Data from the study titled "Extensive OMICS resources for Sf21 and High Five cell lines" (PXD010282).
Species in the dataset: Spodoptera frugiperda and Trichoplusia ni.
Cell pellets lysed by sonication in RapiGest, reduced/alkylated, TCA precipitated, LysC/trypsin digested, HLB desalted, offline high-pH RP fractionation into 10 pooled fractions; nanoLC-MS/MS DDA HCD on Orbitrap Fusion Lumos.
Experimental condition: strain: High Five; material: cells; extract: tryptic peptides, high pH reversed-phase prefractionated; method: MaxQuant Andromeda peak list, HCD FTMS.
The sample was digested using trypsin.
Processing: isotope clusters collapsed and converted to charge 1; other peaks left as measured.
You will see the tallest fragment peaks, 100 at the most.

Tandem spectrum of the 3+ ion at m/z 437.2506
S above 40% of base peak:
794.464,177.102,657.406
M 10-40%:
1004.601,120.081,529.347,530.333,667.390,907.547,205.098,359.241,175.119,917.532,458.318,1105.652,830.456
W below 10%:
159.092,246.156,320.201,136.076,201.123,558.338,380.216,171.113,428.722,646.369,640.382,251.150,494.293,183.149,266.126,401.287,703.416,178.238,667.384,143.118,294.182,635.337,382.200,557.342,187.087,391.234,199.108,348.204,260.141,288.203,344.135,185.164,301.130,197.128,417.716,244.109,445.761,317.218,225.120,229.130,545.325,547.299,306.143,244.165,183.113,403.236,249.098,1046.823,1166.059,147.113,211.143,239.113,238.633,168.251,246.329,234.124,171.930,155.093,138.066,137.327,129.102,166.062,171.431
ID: GFTPLHQAVIAR, 99%
Monoisotopic mass: 1308.7303 Da
Share of listed intensity explained: 67%
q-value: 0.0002
Protein: Rabankyrin-5 isoform X1 (LOC113502827, A0A7E5WJ48)
Residues: 370-381
Order not shown by the fragments: G1-F2, A8-V9
Peaks accounted for:
  120.081 imm. F
  143.118 int(AV-CO)
  171.113 int(AV)
  175.119 y1
  177.102 a2
  183.149 int(PL-CO)
  187.087 b2-H2O
  199.108 int(TP)
  205.098 b2
  211.143 int(PL)
  229.130 y2-NH3
  246.156 y2
  251.150 int(LH)
  266.126 int(HQ)
  306.143 b3
  348.204 int(PLH)
  359.241 y3
  382.200 b7-H2O^2
  417.716 b8-H2O^2
  445.761 y8-NH3^2
  494.293 y9-NH3^2
  529.347 y5
  547.299 int(PLHQA)
  635.337 b6-H2O
  640.382 y6-NH3
  646.369 int(PLHQAV)
  657.406 y6
  794.464 y7
  907.547 y8
  1004.601 y9
  1105.652 y10